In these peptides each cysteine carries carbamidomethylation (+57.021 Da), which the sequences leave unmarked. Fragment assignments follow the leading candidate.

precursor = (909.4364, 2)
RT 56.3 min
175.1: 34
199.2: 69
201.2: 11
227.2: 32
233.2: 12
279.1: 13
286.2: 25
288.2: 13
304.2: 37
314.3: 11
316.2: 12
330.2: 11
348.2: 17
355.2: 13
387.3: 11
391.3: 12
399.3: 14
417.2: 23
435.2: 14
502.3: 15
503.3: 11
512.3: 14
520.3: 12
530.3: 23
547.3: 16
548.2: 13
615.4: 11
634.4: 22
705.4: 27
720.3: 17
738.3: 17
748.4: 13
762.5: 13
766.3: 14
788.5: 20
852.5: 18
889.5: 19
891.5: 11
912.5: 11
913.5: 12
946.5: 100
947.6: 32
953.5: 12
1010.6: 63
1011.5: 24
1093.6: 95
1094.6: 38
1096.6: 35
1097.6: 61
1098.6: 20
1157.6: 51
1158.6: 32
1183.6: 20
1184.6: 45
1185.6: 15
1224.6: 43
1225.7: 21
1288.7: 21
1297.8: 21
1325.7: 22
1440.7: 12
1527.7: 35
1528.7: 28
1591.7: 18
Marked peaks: a2 (199.2) | y9 (1010.6) | y10 (1157.6) | b11 (1184.6) | y1 (175.1) | b2 (227.2) | y10 iso1 (1158.6) | y6 (705.4) | a3 (286.2) | y9 iso1 (1011.5) | b5 (530.3) | y5 (634.4) | y11 (1288.7) | y7 (852.5) | y14 (1591.7) | y4 (547.3) | a5 (502.3) | b11 iso1 (1185.6) | b5-H2O (512.3) | y2 (288.2) | y8 (953.5) | b3 (314.3) | y3 (387.3)
First choice: LLSDTMFGTM(ox)ASCVIR (confidence 99%)
Mass error: +3.3 ppm
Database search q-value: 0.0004
Taxon: Trypanosoma brucei
Measured neutral mass: 1816.858 Da
Stretches of unproven order: D4-T5

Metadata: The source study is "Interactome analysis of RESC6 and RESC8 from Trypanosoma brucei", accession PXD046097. Taxon: Trypanosoma brucei. Experimental condition: strain: procyclic form 29-13; material: mitochondrial extract; extract: streptavidin pulldown of biotinylated proteins; genotype: RESC8-TurboID, RESC14 RNAi. enzyme=trypsin. The mass spectrometer used was Orbitrap Fusion Lumos, with HCD as the fragmentation method. Fragment tolerance: 0.5 m/z.